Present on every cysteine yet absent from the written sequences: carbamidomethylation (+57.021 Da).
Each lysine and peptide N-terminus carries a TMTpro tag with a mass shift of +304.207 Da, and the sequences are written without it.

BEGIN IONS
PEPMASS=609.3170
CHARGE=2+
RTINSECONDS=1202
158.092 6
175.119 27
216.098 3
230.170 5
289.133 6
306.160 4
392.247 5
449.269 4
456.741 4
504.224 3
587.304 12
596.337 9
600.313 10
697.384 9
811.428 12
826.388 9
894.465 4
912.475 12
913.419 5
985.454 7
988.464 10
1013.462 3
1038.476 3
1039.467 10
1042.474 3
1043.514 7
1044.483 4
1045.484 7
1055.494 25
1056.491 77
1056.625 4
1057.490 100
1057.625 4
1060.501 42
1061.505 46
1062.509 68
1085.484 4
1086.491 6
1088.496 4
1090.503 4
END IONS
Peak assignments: y1 at 175.119, y2 at 306.160, y7 at 826.388, b1 at 392.247, b2 at 449.269, b3 at 596.337, b4 at 697.384, b5 at 811.428, b6 at 912.475, b7 at 1043.514, y1-NH3 at 158.092, y2-NH3 at 289.133, y4-NH3 at 504.224, b6-H2O at 894.465, parent-H2O 2+ at 600.313
Candidate: SGFTNTMR (firm, 99%)
Calculated mass: 1216.6195 Da; Mass error: -0.0 ppm; Intensity explained: 21%; Bond coverage: 7 of 7; Protein: Pyruvate kinase PKM (Pkm, P52480); Position in protein: 519-526; Species: Mus musculus; Specificity: one end was not made by the enzyme; Order not fixed by the main ion series: none

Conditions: The sample was obtained from Mus musculus. The sample: extract: streptavidin-enriched biotinylated proteins; fraction: fraction 8. enzyme=trypsin. Fragmentation by HCD.